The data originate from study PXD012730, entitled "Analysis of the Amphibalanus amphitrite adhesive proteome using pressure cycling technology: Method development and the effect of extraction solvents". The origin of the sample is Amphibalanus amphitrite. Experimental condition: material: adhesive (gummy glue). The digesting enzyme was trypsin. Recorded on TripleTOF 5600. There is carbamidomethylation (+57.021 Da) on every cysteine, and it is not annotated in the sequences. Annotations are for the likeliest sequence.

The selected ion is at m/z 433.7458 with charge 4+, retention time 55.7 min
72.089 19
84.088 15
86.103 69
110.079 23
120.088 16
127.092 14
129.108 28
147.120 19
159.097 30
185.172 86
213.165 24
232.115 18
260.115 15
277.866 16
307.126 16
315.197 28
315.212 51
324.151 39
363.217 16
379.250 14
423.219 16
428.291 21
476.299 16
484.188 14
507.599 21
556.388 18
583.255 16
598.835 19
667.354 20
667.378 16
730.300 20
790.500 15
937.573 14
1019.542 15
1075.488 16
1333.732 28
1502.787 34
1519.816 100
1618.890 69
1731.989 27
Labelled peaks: y4 at 428.291; y5 at 556.388; y7 at 790.500; y8 at 937.573; y10++ at 598.835; y11 at 1333.732; y11++ at 667.378; y12 at 1519.816; y13 at 1618.890; b2 at 213.165; y12-NH3 at 1502.787; p at 1731.989; int(WH) at 324.151; int(PHK) at 363.217; int(HKI) at 379.250; int(VWH) at 423.219; int(PHKI) at 476.299; int(WHC) at 484.188; int(VWHC) at 583.255
First choice: LVWHCVFPHKIPAK
P(correct): 0.99
Other contenders: none close
Modified residues: only the fixed ones
Molecular formula: C84H126N22O16S
Explained intensity: 48%
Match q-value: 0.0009
Taxon: Amphibalanus amphitrite
Precursor neutral mass: 1730.954 Da
Stretches of unproven order: C5-V6, P8-H9, I11-K14